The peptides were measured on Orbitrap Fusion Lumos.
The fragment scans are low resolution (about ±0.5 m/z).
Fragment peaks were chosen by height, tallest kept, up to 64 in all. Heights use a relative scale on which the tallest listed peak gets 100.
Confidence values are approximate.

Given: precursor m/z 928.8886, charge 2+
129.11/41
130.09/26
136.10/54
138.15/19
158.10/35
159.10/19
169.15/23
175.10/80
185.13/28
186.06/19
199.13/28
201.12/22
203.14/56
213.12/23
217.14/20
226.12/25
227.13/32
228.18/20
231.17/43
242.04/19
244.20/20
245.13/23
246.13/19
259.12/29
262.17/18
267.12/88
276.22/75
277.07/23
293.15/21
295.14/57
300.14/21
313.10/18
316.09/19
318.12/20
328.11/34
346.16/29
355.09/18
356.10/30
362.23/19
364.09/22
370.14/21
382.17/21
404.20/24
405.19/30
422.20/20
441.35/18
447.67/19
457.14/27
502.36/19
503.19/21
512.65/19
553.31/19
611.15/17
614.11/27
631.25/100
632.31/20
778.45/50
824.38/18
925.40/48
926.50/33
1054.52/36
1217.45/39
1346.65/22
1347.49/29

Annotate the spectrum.
175.10 [y1 +R] | 276.22 [y2 +T] | 405.19 [y3 +E] | 631.25 [y5 +PE] | 778.45 [y6 +F] | 925.40 [y7 +F] | 1054.52 [y8 +E] | 1217.45 [y9 +Y] | 1346.65 [y10 +E] | 295.14 [b2 +M(+15.99)F] | 382.17 [b3 +S] | 158.10 [y1-17] | 259.12 [y2-17] | 364.09 [b3-18] | 267.12 [a2] | 136.10 [Imm-Y] | 632.31 [y5+i] | 926.50 [y7+i]

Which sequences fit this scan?
M(+15.99)FSEEYEFFPEETR
Conf.: confident
Also possible: n/a

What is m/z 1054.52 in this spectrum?
The ion y8 gives the peak at m/z 1054.52; it corresponds to the last 8 residues (EFFPEETR), charge 1+.

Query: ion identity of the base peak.
Peak m/z 631.25 -> y5: the last 5 residues (PEETR), charge 1+.

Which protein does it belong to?
E3 ubiquitin-protein ligase TTC3 (Ttc3, O88196), residues 1129 to 1142.